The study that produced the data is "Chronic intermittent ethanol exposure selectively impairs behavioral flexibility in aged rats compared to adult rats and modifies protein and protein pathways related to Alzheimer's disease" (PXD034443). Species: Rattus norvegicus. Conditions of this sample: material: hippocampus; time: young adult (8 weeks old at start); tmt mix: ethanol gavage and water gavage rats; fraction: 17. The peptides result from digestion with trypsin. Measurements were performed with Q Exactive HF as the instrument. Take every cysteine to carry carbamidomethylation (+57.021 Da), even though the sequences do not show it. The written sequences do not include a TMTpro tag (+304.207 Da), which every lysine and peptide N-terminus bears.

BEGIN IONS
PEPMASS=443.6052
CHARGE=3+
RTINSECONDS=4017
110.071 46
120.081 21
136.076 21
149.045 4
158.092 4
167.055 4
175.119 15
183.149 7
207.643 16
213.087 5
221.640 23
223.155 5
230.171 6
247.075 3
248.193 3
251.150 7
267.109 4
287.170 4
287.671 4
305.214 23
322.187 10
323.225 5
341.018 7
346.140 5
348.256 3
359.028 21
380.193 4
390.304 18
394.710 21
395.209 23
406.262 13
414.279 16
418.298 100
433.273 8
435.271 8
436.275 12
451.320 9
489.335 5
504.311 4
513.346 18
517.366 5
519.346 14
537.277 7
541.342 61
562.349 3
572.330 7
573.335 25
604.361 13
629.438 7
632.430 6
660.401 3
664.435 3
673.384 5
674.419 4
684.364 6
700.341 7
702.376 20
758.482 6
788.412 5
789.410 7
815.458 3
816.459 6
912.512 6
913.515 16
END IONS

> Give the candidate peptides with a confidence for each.
1. IPLEHIFR	near certain, 99%

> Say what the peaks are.
imm. H (110.071), imm. F (120.081), y1-NH3 (158.092), y1 (175.119), cleaved tag (305.214), y2 (322.187), LEH internal (380.193), a1 (390.304), b1 (418.298), y3 (435.271), b6²⁺ (504.311), y4 (572.330)

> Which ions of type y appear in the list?
y1, y2, y3 and y4.

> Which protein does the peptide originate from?
Raftlin lipid raft linker 1 (Rftn1, A0ABK0M184), residues 109 to 116.

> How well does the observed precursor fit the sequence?
Using the theoretical m/z of 443.6052, one obtains an error of +0.1 ppm.